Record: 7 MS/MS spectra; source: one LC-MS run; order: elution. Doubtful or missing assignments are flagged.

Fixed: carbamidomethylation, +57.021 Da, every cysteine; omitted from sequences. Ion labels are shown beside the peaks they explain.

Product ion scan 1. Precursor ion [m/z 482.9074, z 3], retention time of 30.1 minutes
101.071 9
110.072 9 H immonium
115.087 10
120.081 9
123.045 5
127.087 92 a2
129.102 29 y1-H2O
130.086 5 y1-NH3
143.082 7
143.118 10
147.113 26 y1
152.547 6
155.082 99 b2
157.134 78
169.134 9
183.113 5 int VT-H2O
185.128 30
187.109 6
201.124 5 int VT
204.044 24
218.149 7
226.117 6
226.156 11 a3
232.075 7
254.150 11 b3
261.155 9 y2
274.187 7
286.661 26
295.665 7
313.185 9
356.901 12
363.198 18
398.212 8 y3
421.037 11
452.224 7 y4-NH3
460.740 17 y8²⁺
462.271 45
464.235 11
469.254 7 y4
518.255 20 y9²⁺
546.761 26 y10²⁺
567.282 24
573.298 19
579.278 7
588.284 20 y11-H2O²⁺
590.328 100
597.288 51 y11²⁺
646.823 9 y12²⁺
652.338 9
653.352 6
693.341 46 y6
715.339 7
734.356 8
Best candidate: GPVTGN(deam)NISHAHNK
Estimated probability: 0.90
Alternative assignments: GPVTGNN(deam)ISHAHNK (0.05)
The peaks do not settle the modification site.

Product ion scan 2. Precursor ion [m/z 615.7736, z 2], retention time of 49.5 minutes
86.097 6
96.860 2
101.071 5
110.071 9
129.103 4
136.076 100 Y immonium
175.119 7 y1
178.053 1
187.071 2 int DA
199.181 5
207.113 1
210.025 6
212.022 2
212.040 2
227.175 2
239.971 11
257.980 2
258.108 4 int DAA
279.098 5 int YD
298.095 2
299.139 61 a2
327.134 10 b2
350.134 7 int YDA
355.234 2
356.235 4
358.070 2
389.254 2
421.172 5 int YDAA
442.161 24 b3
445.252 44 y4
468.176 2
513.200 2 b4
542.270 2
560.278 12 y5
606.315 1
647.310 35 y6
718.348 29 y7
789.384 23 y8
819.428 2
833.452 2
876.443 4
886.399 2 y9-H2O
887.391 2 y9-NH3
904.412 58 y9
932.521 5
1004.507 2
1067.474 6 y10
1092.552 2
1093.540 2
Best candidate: YYDAASN(deam)GVNR
Estimated probability: 0.99
Alternative assignments: none

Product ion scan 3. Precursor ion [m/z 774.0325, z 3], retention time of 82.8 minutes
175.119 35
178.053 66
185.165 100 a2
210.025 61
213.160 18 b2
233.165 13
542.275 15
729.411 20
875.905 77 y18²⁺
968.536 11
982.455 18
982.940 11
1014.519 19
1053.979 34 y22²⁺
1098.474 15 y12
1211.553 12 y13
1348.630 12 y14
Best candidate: VIGSPDPYAAHIDGMGGATSSTSK selected as M+1
Estimated probability: 0.60
Alternative assignments: another sequence or form (0.40)

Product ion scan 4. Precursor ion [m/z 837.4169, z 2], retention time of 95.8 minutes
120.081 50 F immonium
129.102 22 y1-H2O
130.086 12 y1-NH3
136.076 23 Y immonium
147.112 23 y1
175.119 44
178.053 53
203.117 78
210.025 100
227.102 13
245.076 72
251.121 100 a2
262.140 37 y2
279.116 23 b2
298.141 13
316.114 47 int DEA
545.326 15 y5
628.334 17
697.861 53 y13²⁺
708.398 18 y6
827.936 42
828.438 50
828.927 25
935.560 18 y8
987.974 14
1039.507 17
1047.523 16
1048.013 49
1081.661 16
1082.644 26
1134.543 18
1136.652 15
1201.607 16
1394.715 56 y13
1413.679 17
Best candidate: FMSGDEAVKYGLIDK selected as M+1
Estimated probability: 0.90
Alternative assignments: none

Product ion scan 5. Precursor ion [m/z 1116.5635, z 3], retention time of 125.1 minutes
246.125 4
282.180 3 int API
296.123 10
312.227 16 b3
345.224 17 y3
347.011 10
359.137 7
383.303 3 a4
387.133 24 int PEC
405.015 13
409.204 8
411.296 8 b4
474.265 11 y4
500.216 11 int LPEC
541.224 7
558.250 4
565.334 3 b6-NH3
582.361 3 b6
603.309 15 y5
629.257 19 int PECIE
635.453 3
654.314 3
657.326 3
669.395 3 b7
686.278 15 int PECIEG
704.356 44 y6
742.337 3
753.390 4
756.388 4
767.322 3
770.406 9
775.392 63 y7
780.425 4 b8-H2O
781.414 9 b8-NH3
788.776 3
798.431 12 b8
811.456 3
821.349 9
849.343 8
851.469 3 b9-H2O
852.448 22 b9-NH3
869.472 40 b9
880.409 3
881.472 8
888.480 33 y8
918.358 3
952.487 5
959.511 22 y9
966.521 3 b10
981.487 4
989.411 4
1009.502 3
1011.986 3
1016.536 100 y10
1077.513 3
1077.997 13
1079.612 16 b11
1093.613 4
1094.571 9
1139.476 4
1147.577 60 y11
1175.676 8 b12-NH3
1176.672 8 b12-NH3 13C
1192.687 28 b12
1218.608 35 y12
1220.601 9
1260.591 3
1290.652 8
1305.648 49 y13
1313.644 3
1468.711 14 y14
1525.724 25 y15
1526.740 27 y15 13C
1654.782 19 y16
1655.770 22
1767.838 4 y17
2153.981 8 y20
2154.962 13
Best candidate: VVIVGNSEAPILPECIEGYSAMGALATEEGLR selected as M+2
Estimated probability: 0.99
Alternative assignments: none

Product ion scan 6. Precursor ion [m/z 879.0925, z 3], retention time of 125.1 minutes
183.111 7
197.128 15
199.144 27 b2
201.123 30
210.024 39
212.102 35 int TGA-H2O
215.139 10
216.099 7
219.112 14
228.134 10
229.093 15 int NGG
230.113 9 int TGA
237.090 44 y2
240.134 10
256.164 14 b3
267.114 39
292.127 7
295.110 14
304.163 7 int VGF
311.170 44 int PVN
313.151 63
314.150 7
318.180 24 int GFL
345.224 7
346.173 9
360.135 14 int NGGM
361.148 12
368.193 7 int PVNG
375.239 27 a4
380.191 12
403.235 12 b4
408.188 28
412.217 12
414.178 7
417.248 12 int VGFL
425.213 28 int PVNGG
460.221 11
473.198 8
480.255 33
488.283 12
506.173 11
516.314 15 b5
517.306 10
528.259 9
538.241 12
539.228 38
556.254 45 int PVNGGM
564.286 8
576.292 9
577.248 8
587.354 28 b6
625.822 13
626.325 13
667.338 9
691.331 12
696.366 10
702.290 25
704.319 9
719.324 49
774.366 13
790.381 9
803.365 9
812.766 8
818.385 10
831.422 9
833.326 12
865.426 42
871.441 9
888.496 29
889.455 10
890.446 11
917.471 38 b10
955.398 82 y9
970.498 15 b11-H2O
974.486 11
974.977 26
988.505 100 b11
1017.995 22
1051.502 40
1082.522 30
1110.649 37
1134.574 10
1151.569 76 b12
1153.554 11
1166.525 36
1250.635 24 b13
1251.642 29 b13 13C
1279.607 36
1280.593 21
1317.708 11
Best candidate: VVGFLASDGAAYVTGATVPVNGGMYMS selected as M+1
Estimated probability: 0.90
Alternative assignments: none

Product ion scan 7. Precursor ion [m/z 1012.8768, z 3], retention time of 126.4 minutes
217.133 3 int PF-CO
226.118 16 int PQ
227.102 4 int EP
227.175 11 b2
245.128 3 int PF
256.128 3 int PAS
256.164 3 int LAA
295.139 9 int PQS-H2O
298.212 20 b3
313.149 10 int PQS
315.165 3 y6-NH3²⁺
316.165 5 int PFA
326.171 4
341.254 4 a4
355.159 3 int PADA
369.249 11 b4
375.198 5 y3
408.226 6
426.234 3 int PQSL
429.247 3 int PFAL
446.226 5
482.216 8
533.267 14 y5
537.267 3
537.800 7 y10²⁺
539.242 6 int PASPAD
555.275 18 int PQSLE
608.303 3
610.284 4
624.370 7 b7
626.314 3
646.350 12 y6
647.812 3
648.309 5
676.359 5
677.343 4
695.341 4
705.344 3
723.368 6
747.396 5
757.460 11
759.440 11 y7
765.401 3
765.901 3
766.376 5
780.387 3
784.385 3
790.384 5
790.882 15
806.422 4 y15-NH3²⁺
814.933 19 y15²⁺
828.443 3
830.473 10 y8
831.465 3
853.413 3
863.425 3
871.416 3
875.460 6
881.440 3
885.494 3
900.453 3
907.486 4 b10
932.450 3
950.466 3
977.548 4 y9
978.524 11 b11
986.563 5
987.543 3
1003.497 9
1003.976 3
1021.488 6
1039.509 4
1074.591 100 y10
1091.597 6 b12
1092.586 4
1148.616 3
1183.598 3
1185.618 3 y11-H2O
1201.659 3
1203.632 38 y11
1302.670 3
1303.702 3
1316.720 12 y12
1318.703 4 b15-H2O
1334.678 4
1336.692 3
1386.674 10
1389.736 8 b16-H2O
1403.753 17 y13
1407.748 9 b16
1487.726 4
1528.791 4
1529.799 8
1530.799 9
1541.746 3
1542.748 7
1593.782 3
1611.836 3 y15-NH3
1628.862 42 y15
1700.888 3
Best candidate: LLAAPASPADALGTSAPQSLEPFALLSAAER selected as M+1
Estimated probability: 0.99
Alternative assignments: none

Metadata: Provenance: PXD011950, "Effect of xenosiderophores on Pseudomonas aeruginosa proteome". Sample: Pseudomonas aeruginosa PAO1. Sample conditions: strain: PAO1; material: cell lysate; medium: iron-starvation medium. Peptides were generated by digestion with trypsin. MS used: Q Exactive.